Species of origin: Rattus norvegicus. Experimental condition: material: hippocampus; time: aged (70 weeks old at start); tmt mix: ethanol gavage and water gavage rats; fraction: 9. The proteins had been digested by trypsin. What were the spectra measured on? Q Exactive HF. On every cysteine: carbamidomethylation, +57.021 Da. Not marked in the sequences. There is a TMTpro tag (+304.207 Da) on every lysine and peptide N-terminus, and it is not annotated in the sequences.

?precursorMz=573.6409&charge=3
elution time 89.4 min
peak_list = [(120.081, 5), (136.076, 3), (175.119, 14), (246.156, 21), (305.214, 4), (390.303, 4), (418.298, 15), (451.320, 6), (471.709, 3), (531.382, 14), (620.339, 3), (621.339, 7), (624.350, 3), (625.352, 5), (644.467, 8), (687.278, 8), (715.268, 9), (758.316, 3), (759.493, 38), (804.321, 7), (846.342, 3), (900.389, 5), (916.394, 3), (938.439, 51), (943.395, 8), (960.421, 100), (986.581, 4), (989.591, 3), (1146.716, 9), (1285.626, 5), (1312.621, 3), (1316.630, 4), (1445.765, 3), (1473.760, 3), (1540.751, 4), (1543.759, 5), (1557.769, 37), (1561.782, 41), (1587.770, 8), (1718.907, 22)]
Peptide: IILDPMTFSEAR + a sodium ion in place of a proton (+21.982 Da) (site open) (very likely, 90%)
Assignments:
120.081: immonium F
175.119: y1
246.156: y2
305.214: whole tag
390.303: a1
418.298: b1
531.382: b2
644.467: b3
938.439: y8
1445.765: a10
1473.760: b10
1718.907: precursor